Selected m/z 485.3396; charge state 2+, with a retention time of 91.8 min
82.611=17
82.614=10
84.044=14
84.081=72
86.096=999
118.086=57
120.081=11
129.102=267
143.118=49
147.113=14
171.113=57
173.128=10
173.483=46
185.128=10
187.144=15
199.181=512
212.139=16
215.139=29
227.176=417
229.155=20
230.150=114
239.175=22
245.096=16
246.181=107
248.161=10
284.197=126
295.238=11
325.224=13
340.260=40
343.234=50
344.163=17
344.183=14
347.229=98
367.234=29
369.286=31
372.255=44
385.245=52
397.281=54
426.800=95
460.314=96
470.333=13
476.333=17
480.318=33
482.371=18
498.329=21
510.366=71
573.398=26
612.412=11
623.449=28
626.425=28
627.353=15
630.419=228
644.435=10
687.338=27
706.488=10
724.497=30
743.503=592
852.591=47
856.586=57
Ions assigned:
* 86.096 = imm L/I
* 743.503 = y7
* 199.181 = a2
* 227.176 = b2
* 630.419 = y6
* 284.197 = int LIG
* 347.229 = y3
* 460.314 = y4
* 84.081 = imm K-NH3
* 510.366 = b5
* 171.113 = int IG
* 856.586 = y8
* 397.281 = b4
* 143.118 = int IG-CO
* 372.255 = y7²⁺
* 340.260 = b3
* 369.286 = a4
* 623.449 = b6
* 573.398 = y5
* 482.371 = a5
* 476.333 = precursor-H2O²⁺
* 612.412 = y6-H2O
Potential peptides: {"LLIGLLKSL": "secure"}
PTMs: none
Calculated monoisotopic mass: 968.6634 Da
Mass error: +1.3 ppm
Explained intensity: 73%

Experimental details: The sample was obtained from Homo sapiens. Sample details: run type: fraction series; strain: SK-N-MC expressing HLA-A*02:01; material: cells; health: Ewing sarcoma; treatment: interferon gamma; dose: 100 IU/mL; time: 24 h; extract: HLA class I peptides (bb7.2 immunoprecipitation); fraction: 3. Enzyme field: none; sample not digested. Peptides were fragmented with HCD and the spectra were recorded on Orbitrap Fusion.